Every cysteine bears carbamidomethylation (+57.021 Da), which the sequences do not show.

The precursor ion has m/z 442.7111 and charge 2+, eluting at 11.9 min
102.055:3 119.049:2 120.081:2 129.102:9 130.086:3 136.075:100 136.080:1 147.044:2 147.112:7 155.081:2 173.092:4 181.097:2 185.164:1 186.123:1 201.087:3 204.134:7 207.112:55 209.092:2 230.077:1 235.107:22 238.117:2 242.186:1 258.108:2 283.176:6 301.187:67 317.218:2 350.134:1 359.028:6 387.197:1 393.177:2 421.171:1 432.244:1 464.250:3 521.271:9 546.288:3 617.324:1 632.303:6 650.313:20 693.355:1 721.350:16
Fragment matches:
imm Y 136.08
y3 301.19
a2 207.11
b2 235.11
y6 650.31
y7 721.35
y1-H2O 129.10
y5 521.27
y1 147.11
y2 204.13
y3-H2O 283.18
y6-H2O 632.30
int. AE-CO 173.09
y4 464.25
y1-NH3 130.09
imm E 102.06
int. AE 201.09
int. AEG 258.11
a4 393.18
int. PG 155.08
y2-H2O 186.12
b4 421.17
int. EGY 350.13
Shortlist:
1. YAEGYPGK | 99%
PTMs: none | Monoisotopic mass: 883.4076 Da | Precursor mass error: +0.1 ppm | Explained intensity: 92% | Cleavages seen: 7 of 7 | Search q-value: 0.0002 | Protein match: Serine hydroxymethyltransferase (glyA, Q8XA55) | Location: 55-62 | Organism: Escherichia coli

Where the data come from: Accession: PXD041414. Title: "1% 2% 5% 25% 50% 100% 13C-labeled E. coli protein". The sample under study is from Escherichia coli. Sample details: material: cells; medium: M9 minimal medium with glucose; extract: TCA-acetone protein extract, FASP tryptic digest; treatment: 13C-glucose labelling; dose: 5% 13C atom abundance. The protease here was trypsin. The mass spectrometer used was Orbitrap Fusion, with HCD as the fragmentation method.